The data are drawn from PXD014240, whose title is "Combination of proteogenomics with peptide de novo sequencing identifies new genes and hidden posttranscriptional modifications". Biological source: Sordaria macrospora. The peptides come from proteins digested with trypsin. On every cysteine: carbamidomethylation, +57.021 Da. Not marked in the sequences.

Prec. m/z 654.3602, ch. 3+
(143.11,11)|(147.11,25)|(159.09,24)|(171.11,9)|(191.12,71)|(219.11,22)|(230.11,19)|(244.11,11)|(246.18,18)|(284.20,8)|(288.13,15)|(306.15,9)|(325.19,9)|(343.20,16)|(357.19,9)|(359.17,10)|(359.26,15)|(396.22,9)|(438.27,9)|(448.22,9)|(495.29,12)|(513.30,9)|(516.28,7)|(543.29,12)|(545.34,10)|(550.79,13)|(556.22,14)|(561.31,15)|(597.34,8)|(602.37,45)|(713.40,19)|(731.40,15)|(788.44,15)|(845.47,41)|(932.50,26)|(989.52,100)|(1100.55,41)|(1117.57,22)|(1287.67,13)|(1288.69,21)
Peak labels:
147.11  y1 +K
246.18  y2 +V
359.26  y3 +L
545.34  y4 +W
602.37  y5 +G
788.44  y6 +W
845.47  y7 +G
932.50  y8 +S
989.52  y9 +G
1117.57  y10 +Q
1287.67  y12 +GI
219.11  b2 +AF
306.15  b3 +S
448.22  b5 +AA
561.31  b6 +L
731.40  b8 +LG
1100.55  y10-17
288.13  b3-18
359.17  b4-18
543.29  b6-18
713.40  b8-18
191.12  a2
171.11  internal LG
230.11  internal SAA
244.11  internal GW
284.20  internal LLG
343.20  internal SAAL
357.19  internal GWL
159.09  immonium W
First choice: AFSAALLGIQGSGWGWLVK, probability 0.99
Elemental formula: C94H141N23O23
Calculated monoisotopic mass: 1960.0571 Da
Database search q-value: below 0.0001
Precursor neutral mass: 1960.059 Da